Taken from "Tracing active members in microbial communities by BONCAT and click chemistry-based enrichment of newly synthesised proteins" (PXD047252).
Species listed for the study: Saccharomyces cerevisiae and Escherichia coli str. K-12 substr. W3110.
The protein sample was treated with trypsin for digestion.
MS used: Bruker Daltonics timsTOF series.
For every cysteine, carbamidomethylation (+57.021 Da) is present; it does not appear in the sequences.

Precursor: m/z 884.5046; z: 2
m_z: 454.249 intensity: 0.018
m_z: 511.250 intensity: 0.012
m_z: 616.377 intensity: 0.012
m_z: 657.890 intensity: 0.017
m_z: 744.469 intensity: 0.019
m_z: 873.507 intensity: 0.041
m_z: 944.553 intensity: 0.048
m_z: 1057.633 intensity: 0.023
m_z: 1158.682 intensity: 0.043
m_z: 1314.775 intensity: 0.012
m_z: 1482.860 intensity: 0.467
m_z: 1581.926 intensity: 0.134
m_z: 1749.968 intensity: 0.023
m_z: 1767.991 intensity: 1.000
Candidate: ADVPAGVTLAEKQTLVR (confidence 0.99)
Formula: C77H134N22O25
Calculated mass: 1766.9890 Da
Mass error: +3.2 ppm
Explained intensity: 98%
Bonds covered: 10 of 16
Source protein: Periplasmic oligopeptide-binding protein OppA (oppA, P23843)
Protein positions: 27-43
Protein's organism: Escherichia coli
Cleavage: one end was not made by the enzyme
Peak annotations:
mz,ion
511.250,b(6)
616.377,y(5)
657.890,y(12)^2
744.469,y(6)
873.507,y(7)
944.553,y(8)
1057.633,y(9)
1158.682,y(10)
1314.775,y(12)
1482.860,y(14)
1581.926,y(15)
1767.991,prec